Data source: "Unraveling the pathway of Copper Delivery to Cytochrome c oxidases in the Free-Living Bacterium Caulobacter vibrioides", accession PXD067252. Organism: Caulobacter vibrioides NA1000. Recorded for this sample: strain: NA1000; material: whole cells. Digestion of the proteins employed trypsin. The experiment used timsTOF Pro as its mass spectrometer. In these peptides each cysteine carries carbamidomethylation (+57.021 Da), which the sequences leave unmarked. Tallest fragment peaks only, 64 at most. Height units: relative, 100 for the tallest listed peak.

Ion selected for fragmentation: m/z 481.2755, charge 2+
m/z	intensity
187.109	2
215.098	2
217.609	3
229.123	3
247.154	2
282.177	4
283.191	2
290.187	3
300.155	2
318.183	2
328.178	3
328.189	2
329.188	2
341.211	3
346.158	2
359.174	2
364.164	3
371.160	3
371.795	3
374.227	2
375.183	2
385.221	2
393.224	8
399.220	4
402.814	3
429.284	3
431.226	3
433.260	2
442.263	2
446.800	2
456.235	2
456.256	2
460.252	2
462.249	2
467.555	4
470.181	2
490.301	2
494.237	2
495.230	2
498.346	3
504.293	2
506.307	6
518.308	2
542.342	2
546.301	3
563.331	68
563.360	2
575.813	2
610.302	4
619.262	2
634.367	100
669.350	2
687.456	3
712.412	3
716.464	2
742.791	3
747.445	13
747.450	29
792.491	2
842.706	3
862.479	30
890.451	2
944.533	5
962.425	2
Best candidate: VDLAGLFAR - 0.99
Molecular formula: C44H72N12O12 | Calculated mass: 960.5393 Da | Precursor error: -2.9 ppm | Intensity explained: 66% | Backbone bonds with an ion: 6 of 8 | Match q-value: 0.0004 | Source protein: Amidophosphoribosyltransferase family protein (CCNA_00873, A0A0H3C5S9) | Observed mass: 960.536 Da
Identified fragments: [(187.109, "a2"), (300.155, "DLA internal"), (318.183, "GLF internal"), (328.189, "b3"), (374.227, "y7^2"), (393.224, "y3"), (399.220, "b4"), (506.307, "y4"), (546.301, "y5-NH3"), (563.331, "y5"), (634.367, "y6"), (747.450, "y7"), (862.479, "y8")]